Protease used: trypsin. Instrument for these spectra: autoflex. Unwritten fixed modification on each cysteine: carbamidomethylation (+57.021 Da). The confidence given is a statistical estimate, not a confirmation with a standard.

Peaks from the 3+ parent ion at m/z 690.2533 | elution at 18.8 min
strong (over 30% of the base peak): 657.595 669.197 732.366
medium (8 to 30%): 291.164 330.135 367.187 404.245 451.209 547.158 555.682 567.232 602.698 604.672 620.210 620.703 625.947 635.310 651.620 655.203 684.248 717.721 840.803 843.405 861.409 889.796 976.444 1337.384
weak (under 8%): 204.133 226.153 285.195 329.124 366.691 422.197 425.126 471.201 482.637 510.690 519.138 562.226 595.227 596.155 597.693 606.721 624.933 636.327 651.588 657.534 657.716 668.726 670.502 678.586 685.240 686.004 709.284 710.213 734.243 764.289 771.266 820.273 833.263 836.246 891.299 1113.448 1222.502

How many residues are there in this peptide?
Number of residues: 17.

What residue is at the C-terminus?
K, lysine.

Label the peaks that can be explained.
204.133 is y2 +GK, 291.164 is y3 +S, 404.245 is y4 +I, 635.310 is y6 +CA, 732.366 is y7 +P, 366.691 is y7++, 861.409 is y8 +E, 976.444 is y9 +D, 567.232 is b4, 425.126 is b6++ +DS[+79.9663], 482.637 is b7++ +D, 547.158 is b8++ +E, 604.672 is b9++ +D, 1337.384 is b10 +E, 669.197 is b10++, 717.721 is b11++ +P, 833.263 is b13++ +CA, 889.796 is b14++ +I, 843.405 is y8-H2O, 422.197 is y8-H2O++, 685.240 is y12-H2O++, 555.682 is b9-H3PO4++, 596.155 is b9-NH3++, 620.210 is b10-H3PO4++, 668.726 is b11-H3PO4++, 840.803 is b14-H3PO4++, 657.595 is prec-H3PO4+++, 684.248 is prec-H2O+++, 329.124 is PCA internal

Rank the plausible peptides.
KRS[+79.9663]DDS[+79.9663]DEDEPCAISGK
How sure: firm
Other candidates: none

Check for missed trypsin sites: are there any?
2 skipped, after K1 and R2.

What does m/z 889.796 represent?
Assignment for m/z 889.796: b14++, i.e. the first 14 residues (KRSDDSDEDEPCAI), charge 2+.

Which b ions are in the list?
b4, b6, b7, b8, b9, b10, b11, b13 and b14.

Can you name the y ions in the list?
y2, y3, y4, y6, y7, y8 and y9.